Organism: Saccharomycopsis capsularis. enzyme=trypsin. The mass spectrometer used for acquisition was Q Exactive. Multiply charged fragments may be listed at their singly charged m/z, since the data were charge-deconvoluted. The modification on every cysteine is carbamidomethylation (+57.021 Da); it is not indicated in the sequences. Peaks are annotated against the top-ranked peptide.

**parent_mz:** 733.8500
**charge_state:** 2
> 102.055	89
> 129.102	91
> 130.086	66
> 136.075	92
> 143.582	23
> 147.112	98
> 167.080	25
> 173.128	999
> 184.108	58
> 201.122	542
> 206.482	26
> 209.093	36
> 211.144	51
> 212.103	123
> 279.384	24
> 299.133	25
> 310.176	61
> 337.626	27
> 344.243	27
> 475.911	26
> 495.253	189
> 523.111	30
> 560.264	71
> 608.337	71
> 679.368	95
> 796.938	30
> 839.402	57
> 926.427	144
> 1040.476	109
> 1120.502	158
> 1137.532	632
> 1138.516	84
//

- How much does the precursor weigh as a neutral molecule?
  1465.685 Da = 2 × (m/z − 1.00728).

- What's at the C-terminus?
  Residue: lysine (K).

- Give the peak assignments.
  {"a2": 173.128, "y11": 1137.532, "b2": 201.122, "y5": 495.253, "y11-NH3": 1120.502, "y9": 926.427, "int. PN": 212.103, "y10": 1040.476, "y1": 147.112, "y7": 679.368, "imm. Y": 136.075, "y1-H2O": 129.102, "imm. E": 102.055, "y11-H2O 2+": 560.264, "y6": 608.337, "y1-NH3": 130.086, "y2": 310.176, "int. PN-CO": 184.108, "y8": 839.402, "int. PNS": 299.133}

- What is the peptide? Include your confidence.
  1. SLEPNSCALGGAYK (0.99)

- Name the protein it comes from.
  Xylulose kinase (DASC09_047800, A0AAV5QSA3, Saccharomycopsis crataegensis), residues 507 to 520.

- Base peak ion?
  The peak at m/z 173.128 belongs to a2, i.e. the first 2 residues (SL), charge 1+, minus CO.

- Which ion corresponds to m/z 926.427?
  The annotation at m/z 926.427 is y9, which stands for the last 9 residues (SCALGGAYK), charge 1+.